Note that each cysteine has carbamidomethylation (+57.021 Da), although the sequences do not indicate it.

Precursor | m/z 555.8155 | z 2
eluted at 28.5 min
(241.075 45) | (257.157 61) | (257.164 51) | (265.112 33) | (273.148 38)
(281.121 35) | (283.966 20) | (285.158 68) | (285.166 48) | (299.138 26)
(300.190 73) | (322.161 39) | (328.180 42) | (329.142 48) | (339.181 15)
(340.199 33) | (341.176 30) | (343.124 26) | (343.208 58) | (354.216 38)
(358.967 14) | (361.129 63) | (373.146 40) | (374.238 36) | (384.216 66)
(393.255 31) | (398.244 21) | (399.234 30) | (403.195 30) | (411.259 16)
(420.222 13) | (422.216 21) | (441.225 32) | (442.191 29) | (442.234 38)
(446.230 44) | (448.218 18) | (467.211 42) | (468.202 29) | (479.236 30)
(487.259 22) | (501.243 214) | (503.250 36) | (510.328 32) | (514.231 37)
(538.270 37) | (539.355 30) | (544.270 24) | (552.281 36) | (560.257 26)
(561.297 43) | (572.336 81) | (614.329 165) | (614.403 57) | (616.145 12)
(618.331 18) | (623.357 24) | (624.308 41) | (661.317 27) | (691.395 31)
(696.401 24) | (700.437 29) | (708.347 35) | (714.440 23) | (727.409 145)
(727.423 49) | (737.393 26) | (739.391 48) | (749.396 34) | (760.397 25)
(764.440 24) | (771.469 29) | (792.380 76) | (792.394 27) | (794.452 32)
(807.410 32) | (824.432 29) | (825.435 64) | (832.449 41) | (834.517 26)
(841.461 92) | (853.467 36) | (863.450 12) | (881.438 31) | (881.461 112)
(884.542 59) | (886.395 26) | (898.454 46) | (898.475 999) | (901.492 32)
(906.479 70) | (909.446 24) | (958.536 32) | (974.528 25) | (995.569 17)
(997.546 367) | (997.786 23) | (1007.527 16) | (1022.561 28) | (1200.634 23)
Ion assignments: 441.225: y7-NH3²⁺; 501.243: y3; 614.329: y4; 727.409: y5; 824.432: y6-NH3; 841.461: y6; 881.461: y7-NH3; 898.475: y7; 997.546: y8
Sequence: IVGNLLYYR, 0.99
Chemical formula: C53H83N13O13; Calculated mass: 1109.6233 Da; Precursor mass error: -6.2 ppm; Bond coverage: 6 of 8; Residues the ladder does not order: Y7-R9

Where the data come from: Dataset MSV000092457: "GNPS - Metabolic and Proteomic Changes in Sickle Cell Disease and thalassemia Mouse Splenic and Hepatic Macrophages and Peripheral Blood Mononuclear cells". The biological material was derived from Mus musculus. The study asks how macrophage metabolism and proteome are reprogrammed in two mouse models of beta-globin disorders: Berkeley sickle cell mice (Berk-ss) and beta-thalassemia mice (Hbbth3/+). Both are compared with background C57BL6/J mice. Spleen macrophages, liver macrophages and peripheral blood mononuclear cells were profiled by metabolomics and proteomics. Sample conditions: material: spleen macrophages; health: beta-thalassemia; genotype: Hbbth3/+ (heterozygous beta1/beta2 globin deletion). Proteolysis was carried out with trypsin. MS/MS acquired on timsTOF Pro 2.